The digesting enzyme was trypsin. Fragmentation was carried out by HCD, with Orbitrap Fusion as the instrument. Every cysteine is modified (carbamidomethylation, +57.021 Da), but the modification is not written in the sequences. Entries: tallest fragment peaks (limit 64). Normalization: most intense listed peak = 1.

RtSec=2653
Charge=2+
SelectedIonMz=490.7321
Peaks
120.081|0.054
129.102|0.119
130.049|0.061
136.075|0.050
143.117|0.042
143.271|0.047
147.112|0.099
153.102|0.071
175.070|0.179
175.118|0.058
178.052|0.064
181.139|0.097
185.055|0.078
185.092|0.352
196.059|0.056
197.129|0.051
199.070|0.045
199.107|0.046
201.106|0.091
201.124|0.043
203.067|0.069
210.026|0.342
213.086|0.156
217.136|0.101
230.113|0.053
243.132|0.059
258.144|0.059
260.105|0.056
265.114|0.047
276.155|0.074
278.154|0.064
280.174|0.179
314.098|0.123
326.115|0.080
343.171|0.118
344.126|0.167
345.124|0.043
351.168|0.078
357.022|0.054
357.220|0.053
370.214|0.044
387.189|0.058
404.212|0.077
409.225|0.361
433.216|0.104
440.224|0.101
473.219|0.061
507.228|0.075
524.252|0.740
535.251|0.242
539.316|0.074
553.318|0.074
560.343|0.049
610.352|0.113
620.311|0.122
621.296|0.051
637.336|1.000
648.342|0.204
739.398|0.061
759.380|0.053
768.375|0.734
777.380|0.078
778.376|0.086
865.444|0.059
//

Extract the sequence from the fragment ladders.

Neutral mass 979.450 Da (precursor m/z 490.7321, 2+).

Here is the y series, read from the C-terminus and starting from water plus a proton (19.018):
y1 181.139: +162.121 = R(+6.02)
y3 409.225: +228.086 = a gap consistent with M + P, or N + N
y4 524.252: +115.027 = D
y5 637.336: +113.084 = L/I
y6 768.375: +131.039 = M
Remaining mass between the last y ion and MH+: 212.08 = a gap consistent with D + P

b series, N-terminal end first, starting from the mass of a proton (1.007):
b2 213.086: +212.079 = a gap consistent with D + P
b3 344.126: +131.040 = M

Partial sequence: [212.079 Da]MLD[228.086 Da]R[Label:13C(6)]. Read L as L or I.

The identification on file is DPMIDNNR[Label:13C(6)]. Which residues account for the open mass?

The gap of 212.079 is DP, calculated 212.080.
The gap of 228.086 is NN, calculated 228.086.
Total: 979.449 Da calculated, 979.450 Da from the precursor.

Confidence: very high
Peak identities: y1 at 181.139, y3 at 409.225, y4 at 524.252, y5 at 637.336, y6 at 768.375, y7(2+) at 433.216, b2 at 213.086, b3 at 344.126, y2-17 at 278.154, y4-17 at 507.228, y5-17 at 620.311, b3-18 at 326.115, a2 at 185.092